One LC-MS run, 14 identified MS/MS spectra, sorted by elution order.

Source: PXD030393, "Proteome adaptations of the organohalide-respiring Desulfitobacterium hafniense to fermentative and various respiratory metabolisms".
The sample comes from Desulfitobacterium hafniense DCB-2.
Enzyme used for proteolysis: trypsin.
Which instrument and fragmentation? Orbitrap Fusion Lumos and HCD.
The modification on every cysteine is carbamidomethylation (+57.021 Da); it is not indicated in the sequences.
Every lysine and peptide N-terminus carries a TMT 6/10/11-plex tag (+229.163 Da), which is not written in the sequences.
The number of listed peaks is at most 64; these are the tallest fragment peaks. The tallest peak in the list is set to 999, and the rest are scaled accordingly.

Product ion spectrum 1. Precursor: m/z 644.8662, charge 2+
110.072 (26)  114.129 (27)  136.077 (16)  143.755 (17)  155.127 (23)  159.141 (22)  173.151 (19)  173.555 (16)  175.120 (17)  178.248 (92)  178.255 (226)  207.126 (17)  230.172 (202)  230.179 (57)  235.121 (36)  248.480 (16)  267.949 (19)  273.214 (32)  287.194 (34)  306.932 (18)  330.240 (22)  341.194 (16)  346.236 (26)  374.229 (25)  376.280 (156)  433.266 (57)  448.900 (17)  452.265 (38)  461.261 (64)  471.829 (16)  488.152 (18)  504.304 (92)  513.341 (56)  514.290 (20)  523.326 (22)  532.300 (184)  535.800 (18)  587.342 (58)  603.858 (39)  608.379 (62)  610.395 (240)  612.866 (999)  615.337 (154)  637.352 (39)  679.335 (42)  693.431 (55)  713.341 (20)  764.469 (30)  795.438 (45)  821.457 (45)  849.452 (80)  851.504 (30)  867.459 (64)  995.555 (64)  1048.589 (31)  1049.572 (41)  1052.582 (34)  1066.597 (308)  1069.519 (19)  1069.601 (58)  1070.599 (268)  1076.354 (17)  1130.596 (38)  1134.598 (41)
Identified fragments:
376.280  y1
513.341  y2
610.395  y3
287.194  b1
374.229  b2
461.261  b3
532.300  b4
679.335  b5
693.431  y4-CH4SO
764.469  y5-CH4SO
851.504  y6-CH4SO
514.290  b4-H2O
615.337  b5-CH4SO
849.452  b7-CH4SO
346.236  a2
433.266  a3
504.304  a4
612.866  parent-CH4SO 2+
110.072  Imm-H
230.172  whole tag
Best candidate: GSSAM[Oxidation]PHK
Conf.: near certain, 99%
Lower-ranked matches: -
Theoretical neutral mass: 1287.7011 Da; Mass error: +13.0 ppm

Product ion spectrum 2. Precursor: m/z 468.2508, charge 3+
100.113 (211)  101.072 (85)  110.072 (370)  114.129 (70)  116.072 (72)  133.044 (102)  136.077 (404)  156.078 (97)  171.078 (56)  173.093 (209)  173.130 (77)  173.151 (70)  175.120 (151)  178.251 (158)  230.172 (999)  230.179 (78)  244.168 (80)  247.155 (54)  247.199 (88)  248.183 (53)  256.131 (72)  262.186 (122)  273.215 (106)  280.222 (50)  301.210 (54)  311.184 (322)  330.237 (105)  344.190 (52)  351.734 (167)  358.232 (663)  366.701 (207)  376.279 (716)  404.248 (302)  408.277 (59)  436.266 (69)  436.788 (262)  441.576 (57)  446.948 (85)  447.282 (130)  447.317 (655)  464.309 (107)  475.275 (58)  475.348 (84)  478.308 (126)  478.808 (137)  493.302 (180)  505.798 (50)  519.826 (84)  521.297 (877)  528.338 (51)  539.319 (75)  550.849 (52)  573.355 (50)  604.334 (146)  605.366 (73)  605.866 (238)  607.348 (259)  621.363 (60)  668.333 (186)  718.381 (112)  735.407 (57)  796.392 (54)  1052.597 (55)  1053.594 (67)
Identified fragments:
376.279  y1
447.317  y2
607.348  y3
735.407  y4
358.232  b1
521.297  b2
668.333  b3
796.392  b4
718.381  y4-NH3
604.334  b3-CH4SO
330.237  a1
493.302  a2
101.072  Imm-Q
133.044  Imm-C(cam)
136.077  Imm-Y
230.172  whole tag
Best candidate: QYM[Oxidation]QCAK
Conf.: near certain, 99%
Lower-ranked matches: -
Theoretical neutral mass: 1401.7150 Da; Mass error: +11.1 ppm; Taxon: Desulfitobacterium hafniense

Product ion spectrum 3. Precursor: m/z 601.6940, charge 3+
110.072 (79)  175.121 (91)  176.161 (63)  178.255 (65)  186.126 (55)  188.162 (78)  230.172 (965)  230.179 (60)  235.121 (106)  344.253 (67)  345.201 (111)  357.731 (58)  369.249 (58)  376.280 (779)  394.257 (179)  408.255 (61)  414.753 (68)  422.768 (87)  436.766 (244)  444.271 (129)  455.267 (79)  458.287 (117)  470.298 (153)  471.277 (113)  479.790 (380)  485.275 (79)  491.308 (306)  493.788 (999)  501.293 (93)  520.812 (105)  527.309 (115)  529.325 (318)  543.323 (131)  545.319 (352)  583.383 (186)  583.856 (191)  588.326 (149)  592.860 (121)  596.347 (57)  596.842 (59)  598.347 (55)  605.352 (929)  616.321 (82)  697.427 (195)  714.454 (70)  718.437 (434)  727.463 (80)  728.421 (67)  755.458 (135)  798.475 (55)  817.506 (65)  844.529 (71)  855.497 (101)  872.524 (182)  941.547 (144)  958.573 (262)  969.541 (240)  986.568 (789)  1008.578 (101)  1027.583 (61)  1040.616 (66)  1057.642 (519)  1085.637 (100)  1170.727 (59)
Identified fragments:
376.280  y1
491.308  y2
605.352  y3
718.437  y4
817.506  y5
545.319  y8 2+
714.454  b4
357.731  b4 2+
408.255  b5 2+
872.524  b6
436.766  b6 2+
986.568  b7
493.788  b7 2+
1085.637  b8
543.323  b8 2+
588.326  y3-NH3
470.298  b2-NH3
583.383  b3-NH3
697.427  b4-NH3
798.475  b5-NH3
855.497  b6-NH3
969.541  b7-NH3
485.275  b7-NH3 2+
844.529  a6
958.573  a7
1057.642  a8
230.172  whole tag
Best candidate: RTLNTGNVINDK
Conf.: near certain, 99%
Lower-ranked matches: -
Theoretical neutral mass: 1802.0416 Da; Mass error: +10.3 ppm; Taxon: Desulfitobacterium hafniense

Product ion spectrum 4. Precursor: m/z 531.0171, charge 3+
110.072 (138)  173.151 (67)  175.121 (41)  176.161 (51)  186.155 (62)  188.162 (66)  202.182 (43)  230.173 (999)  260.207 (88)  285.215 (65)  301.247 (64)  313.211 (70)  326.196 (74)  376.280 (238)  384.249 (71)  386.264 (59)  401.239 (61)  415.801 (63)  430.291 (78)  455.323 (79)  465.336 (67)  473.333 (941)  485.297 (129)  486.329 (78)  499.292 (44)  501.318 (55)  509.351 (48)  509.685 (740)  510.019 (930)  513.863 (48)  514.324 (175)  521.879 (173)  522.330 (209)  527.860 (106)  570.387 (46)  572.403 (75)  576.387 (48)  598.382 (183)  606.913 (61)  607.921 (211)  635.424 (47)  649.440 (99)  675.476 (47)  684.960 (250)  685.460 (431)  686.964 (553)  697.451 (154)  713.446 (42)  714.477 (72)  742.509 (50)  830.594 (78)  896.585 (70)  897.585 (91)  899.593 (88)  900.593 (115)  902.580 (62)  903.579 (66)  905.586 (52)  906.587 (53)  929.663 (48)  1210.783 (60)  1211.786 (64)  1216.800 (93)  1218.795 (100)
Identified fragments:
376.280  y1
473.333  y2
572.403  y3
929.663  y4
465.336  y4 2+
455.323  y2-H2O
606.913  y7-H2O 2+
501.318  b5-H2O 2+
230.173  whole tag
Best candidate: MSITKVPK
Conf.: very likely, 95%
Lower-ranked matches: -
Theoretical neutral mass: 1590.0147 Da; Mass error: +9.3 ppm; Taxon: Desulfitobacterium hafniense

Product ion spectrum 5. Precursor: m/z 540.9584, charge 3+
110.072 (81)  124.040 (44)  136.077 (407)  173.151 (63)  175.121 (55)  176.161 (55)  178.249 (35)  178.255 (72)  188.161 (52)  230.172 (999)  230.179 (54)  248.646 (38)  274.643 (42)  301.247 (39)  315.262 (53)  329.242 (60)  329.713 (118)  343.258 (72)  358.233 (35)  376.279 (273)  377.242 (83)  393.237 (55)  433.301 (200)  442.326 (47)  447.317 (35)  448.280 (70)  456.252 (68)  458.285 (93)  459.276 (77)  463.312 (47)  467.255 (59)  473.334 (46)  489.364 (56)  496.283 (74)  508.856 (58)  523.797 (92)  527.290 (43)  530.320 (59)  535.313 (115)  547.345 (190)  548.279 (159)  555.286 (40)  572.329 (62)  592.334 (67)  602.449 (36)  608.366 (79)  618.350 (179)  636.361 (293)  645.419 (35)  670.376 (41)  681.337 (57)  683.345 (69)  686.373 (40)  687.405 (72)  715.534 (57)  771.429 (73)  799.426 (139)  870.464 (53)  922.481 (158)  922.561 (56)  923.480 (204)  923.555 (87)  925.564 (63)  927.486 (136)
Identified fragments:
376.279  y1
433.301  y2
547.345  y3
377.242  b1
448.280  b2
535.313  b3
636.361  b4
799.426  b5
870.464  b6
927.486  b7
530.320  y3-NH3
687.405  y5-CH4SO
618.350  b4-H2O
608.366  a4
771.429  a5
136.077  Imm-Y
230.172  whole tag
Best candidate: FASTYAGM[Oxidation]NGK
Conf.: near certain, 99%
Lower-ranked matches: -
Theoretical neutral mass: 1619.8383 Da; Mass error: +9.3 ppm; Taxon: Desulfitobacterium hafniense

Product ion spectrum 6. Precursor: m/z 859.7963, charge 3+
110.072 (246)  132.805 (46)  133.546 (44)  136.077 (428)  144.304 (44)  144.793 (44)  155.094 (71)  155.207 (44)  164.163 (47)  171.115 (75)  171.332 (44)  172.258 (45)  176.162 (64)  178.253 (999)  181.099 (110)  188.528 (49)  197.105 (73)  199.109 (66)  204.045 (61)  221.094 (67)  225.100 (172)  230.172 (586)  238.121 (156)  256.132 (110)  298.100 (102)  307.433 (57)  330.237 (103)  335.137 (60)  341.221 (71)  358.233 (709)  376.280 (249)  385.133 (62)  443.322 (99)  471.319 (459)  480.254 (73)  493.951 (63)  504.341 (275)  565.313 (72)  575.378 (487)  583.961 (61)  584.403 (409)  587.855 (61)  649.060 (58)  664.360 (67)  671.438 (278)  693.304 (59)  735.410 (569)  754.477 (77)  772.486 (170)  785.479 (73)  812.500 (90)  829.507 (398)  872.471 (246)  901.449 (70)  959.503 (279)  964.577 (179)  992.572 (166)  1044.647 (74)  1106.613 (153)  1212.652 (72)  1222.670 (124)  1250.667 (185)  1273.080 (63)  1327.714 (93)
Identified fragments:
376.280  y1
504.341  y2
575.378  y3
735.410  y4
872.471  y5
959.503  y6
480.254  y6 2+
565.313  y8 2+
1327.714  y10
664.360  y10 2+
358.233  b1
471.319  b2
584.403  b3
671.438  b4
772.486  b5
829.507  b6
992.572  b7
1106.613  b8
1250.667  b10
1212.652  y9-H2O
754.477  b5-H2O
330.237  a1
443.322  a2
964.577  a7
1222.670  a10
171.115  int. GL
181.099  int. PT-H2O
197.105  int. SH-CO
199.109  int. PT
221.094  int. GY
225.100  int. SH
238.121  int. PTG-H2O
256.132  int. PTG
298.100  int. HC
335.137  int. GYN
385.133  int. SHC
110.072  Imm-H
136.077  Imm-Y
230.172  whole tag
Best candidate: QILSTGYNGSPTGLSHCAQK
Conf.: near certain, 99%
Lower-ranked matches: -
Theoretical neutral mass: 2576.3423 Da; Mass error: +9.6 ppm; Taxon: Desulfitobacterium hafniense

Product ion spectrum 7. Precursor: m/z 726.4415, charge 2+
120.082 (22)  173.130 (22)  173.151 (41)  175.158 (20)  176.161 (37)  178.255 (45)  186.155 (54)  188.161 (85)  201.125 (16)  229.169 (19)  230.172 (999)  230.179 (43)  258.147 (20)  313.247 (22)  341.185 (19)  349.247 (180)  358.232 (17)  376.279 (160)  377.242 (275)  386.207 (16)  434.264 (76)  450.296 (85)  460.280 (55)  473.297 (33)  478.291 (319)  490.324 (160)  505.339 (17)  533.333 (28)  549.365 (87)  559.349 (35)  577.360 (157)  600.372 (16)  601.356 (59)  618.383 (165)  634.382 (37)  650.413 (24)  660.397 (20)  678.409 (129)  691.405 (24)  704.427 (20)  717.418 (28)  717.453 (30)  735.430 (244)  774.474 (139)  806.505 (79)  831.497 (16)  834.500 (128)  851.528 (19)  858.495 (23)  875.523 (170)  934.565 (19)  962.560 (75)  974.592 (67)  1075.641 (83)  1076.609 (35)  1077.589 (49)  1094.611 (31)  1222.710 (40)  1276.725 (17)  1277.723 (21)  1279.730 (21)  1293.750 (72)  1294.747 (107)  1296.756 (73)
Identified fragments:
376.279  y1
490.324  y2
618.383  y3
717.453  y4
774.474  y5
875.523  y6
974.592  y7
1075.641  y8
377.242  b1
478.291  b2
577.360  b3
678.409  b4
735.430  b5
834.500  b6
962.560  b7
1076.609  b8
473.297  y2-NH3
600.372  y3-H2O
601.356  y3-NH3
858.495  y6-NH3
460.280  b2-H2O
559.349  b3-H2O
660.397  b4-H2O
717.418  b5-H2O
349.247  a1
450.296  a2
549.365  a3
650.413  a4
806.505  a6
934.565  a7
173.130  int. TV-CO
201.125  int. TV
258.147  int. VTG
386.207  int. TGVQ
120.082  Imm-F
230.172  whole tag
Best candidate: FTVTGVQNK
Conf.: near certain, 99%
Lower-ranked matches: -
Theoretical neutral mass: 1450.8550 Da; Mass error: +9.3 ppm; Taxon: Desulfitobacterium hafniense

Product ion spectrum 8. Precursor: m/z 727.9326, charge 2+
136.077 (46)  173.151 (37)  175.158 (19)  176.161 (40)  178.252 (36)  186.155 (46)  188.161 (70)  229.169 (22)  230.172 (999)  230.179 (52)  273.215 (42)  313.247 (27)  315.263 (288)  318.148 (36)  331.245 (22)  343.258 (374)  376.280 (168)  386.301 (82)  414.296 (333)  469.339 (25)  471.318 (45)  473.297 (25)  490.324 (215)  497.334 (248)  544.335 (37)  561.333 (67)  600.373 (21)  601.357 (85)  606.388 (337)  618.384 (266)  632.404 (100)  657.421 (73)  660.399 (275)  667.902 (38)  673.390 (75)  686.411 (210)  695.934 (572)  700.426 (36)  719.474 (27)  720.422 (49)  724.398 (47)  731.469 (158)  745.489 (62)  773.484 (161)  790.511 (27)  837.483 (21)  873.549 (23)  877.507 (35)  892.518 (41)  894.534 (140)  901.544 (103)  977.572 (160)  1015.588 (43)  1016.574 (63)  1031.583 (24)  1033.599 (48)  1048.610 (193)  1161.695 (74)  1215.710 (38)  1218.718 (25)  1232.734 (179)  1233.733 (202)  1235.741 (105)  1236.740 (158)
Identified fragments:
376.280  y1
490.324  y2
618.384  y3
731.469  y4
894.534  y5
343.258  b1
414.296  b2
561.333  b3
724.398  b4
837.483  b5
473.297  y2-NH3
600.373  y3-H2O
601.357  y3-NH3
877.507  y5-NH3
977.572  y6-CH4SO
1048.610  y7-CH4SO
497.334  b3-CH4SO
660.399  b4-CH4SO
773.484  b5-CH4SO
901.544  b6-CH4SO
1015.588  b7-CH4SO
315.263  a1
386.301  a2
695.934  parent-CH4SO 2+
136.077  Imm-Y
230.172  whole tag
Best candidate: LAM[Oxidation]YIQNK
Conf.: near certain, 99%
Lower-ranked matches: -
Theoretical neutral mass: 1453.8369 Da; Mass error: +9.5 ppm; Taxon: Desulfitobacterium hafniense

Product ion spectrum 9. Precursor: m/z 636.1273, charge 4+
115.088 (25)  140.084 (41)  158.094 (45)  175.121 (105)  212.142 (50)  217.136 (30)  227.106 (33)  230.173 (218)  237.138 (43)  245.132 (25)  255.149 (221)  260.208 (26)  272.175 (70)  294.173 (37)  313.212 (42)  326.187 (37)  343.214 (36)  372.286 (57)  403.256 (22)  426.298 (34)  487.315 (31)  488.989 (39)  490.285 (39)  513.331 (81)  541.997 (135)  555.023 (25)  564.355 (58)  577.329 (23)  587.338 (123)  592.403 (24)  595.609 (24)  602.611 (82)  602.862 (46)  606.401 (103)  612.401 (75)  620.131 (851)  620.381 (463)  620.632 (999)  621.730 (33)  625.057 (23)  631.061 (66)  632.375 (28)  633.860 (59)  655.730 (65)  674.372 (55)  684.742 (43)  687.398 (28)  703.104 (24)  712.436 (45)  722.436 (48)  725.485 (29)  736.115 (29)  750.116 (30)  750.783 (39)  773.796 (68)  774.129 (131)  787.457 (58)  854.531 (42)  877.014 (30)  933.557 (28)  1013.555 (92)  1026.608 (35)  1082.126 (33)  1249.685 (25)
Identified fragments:
175.121  y1
272.175  y2
343.214  y3
490.285  y4
587.338  y5
294.173  y5 2+
674.372  y6
787.457  y7
1013.555  y9
633.860  y11 2+
541.997  y12 3+
877.014  y13 2+
933.557  y14 2+
655.730  y15 3+
722.436  y17 3+
577.329  b3
1026.608  b14 2+
684.742  b14 3+
158.094  y1-NH3
255.149  y2-NH3
326.187  y3-NH3
1249.685  y11-NH3
426.298  b2-CH4SO
513.331  b3-CH4SO
612.401  b4-CH4SO
725.485  b5-CH4SO
854.531  b6-CH4SO
620.131  parent-CH4SO 4+
230.173  whole tag
620.381  parent-CH4SO 4+ 13C
620.632  parent-CH4SO 4+ 13C2
Best candidate: M[Oxidation]LSVIEKPRPELSPFAPR
Conf.: near certain, 99%
Lower-ranked matches: -
Theoretical neutral mass: 2540.4554 Da; Mass error: +9.7 ppm; Taxon: Desulfitobacterium hafniense

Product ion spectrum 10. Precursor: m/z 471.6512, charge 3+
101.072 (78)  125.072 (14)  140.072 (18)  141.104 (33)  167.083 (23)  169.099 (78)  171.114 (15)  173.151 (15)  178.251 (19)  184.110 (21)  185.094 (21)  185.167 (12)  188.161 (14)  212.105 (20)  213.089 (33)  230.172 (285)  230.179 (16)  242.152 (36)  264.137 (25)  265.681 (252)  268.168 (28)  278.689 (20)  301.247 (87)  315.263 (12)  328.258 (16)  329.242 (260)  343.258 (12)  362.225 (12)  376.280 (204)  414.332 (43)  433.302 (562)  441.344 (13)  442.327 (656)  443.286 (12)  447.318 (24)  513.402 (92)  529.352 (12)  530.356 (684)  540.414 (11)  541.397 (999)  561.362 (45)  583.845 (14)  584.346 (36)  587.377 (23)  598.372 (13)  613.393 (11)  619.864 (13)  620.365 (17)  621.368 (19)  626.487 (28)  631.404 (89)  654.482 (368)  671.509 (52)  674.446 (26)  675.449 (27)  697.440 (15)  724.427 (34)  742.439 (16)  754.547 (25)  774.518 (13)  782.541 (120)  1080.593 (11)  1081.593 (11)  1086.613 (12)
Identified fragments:
376.280  y1
433.302  y2
530.356  y3
265.681  y3 2+
631.404  y4
329.242  b1
442.327  b2
541.397  b3
654.482  b4
782.541  b5
613.393  y4-H2O
742.439  y5-NH3
301.247  a1
414.332  a2
513.402  a3
626.487  a4
754.547  a5
242.152  int. LQ
101.072  Imm-Q
230.172  whole tag
Best candidate: VLVLQTPGK
Conf.: near certain, 99%
Lower-ranked matches: -
Theoretical neutral mass: 1411.9168 Da; Mass error: +10.6 ppm; Taxon: Desulfitobacterium hafniense

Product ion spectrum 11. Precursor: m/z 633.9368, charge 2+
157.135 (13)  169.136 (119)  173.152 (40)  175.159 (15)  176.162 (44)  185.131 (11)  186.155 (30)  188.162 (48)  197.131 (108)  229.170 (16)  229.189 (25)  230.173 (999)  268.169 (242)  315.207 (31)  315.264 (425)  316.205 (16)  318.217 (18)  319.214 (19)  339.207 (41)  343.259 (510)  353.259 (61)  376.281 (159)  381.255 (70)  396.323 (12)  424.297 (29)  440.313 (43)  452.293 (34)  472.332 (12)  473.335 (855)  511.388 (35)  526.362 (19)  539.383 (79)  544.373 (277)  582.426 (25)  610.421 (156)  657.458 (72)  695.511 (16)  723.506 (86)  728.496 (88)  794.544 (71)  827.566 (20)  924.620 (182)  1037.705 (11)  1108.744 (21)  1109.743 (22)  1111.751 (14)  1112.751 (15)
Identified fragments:
376.281  y1
473.335  y2
544.373  y3
657.458  y4
728.496  y5
827.566  y6
924.620  y7
343.259  b1
440.313  b2
539.383  b3
610.421  b4
723.506  b5
794.544  b6
526.362  y3-H2O
315.264  a1
511.388  a3
582.426  a4
695.511  a5
157.135  int. AI-CO
169.136  int. PV-CO
185.131  int. AI
197.131  int. PV
268.169  int. PVA
381.255  int. PVAI
452.293  int. PVAIA
230.173  whole tag
Best candidate: LPVAIAPK
Conf.: near certain, 99%
Lower-ranked matches: -
Theoretical neutral mass: 1265.8477 Da; Mass error: +9.0 ppm; Taxon: Desulfitobacterium hafniense

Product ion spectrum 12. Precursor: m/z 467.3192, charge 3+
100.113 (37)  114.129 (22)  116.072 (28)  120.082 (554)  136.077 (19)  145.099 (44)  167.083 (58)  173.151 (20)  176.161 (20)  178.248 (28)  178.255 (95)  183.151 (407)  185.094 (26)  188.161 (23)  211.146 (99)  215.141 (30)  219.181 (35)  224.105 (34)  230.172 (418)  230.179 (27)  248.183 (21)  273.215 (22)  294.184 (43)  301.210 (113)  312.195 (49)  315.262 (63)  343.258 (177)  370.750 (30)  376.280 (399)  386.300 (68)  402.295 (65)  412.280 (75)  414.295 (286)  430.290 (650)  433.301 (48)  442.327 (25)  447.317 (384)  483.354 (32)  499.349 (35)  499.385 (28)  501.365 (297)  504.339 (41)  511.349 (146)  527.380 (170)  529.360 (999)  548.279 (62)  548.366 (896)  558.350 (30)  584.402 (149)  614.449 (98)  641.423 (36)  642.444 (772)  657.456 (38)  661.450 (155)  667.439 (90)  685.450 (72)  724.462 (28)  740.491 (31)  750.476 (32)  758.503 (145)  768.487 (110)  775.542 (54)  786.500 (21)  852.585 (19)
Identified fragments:
376.280  y1
447.317  y2
548.366  y3
661.450  y4
758.503  y5
343.258  b1
430.290  b2
529.360  b3
642.444  b4
852.585  b6
740.491  y5-H2O
370.750  y5-H2O 2+
412.280  b2-H2O
511.349  b3-H2O
315.262  a1
402.295  a2
501.365  a3
614.449  a4
183.151  int. IP-CO
211.146  int. IP
215.141  int. IT
294.184  int. PIT-H2O
312.195  int. PIT
230.172  whole tag
Best candidate: LSVIPITAK
Conf.: near certain, 99%
Lower-ranked matches: -
Theoretical neutral mass: 1398.9216 Da; Mass error: +10.1 ppm; Taxon: Desulfitobacterium hafniense

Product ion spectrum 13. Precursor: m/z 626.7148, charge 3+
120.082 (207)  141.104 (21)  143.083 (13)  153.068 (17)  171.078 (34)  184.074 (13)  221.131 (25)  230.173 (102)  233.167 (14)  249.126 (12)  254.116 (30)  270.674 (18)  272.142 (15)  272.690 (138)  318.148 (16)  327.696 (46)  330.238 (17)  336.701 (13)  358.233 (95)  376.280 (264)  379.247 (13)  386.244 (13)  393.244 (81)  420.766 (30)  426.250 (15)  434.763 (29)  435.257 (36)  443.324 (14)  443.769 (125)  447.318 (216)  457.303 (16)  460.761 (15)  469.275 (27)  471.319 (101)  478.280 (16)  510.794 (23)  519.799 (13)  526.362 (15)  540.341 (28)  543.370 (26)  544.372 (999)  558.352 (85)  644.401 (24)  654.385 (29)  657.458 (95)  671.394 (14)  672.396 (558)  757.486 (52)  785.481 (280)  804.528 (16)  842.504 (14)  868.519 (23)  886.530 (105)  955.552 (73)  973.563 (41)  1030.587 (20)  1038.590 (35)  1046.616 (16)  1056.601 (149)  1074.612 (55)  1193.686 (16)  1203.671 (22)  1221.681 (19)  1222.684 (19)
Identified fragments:
376.280  y1
447.318  y2
544.372  y3
272.690  y3 2+
657.458  y4
804.528  y5
358.233  b1
471.319  b2
558.352  b3
672.396  b4
785.481  b5
886.530  b6
973.563  b7
1074.612  b8
1221.681  b9
526.362  y3-H2O
540.341  b3-H2O
654.385  b4-H2O
868.519  b6-H2O
955.552  b7-H2O
1056.601  b8-H2O
1203.671  b9-H2O
330.238  a1
443.324  a2
644.401  a4
757.486  a5
1046.616  a8
1193.686  a9
221.131  int. TF-CO
249.126  int. TF
120.082  Imm-F
230.173  whole tag
1222.684  b9 13C
Best candidate: QLSNLTSTFIPAK
Conf.: near certain, 99%
Lower-ranked matches: -
Theoretical neutral mass: 1877.1028 Da; Mass error: +10.5 ppm; Taxon: Desulfitobacterium hafniense

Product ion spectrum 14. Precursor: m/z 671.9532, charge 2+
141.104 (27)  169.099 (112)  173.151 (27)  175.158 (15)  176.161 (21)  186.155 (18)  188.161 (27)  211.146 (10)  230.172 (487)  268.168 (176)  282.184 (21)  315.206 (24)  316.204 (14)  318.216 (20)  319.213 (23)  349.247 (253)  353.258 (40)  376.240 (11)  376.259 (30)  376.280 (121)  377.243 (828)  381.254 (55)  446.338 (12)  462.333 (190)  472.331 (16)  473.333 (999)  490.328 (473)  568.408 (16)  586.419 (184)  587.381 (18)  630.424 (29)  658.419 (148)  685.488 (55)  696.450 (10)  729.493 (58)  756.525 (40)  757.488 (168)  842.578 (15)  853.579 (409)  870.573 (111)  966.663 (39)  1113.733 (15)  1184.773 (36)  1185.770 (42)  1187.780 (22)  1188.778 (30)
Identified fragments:
376.280  y1
473.333  y2
586.419  y3
685.488  y4
756.525  y5
853.579  y6
966.663  y7
377.243  b1
490.328  b2
587.381  b3
658.419  b4
757.488  b5
870.573  b6
568.408  y3-H2O
349.247  a1
462.333  a2
630.424  a4
729.493  a5
842.578  a6
141.104  int. PA-CO
169.099  int. PA
211.146  int. IP
268.168  int. PAV
282.184  int. IPA
381.254  int. IPAV
230.172  whole tag
Best candidate: FIPAVLPK
Conf.: near certain, 99%
Lower-ranked matches: -
Theoretical neutral mass: 1341.8790 Da; Mass error: +9.6 ppm; Taxon: Desulfitobacterium hafniense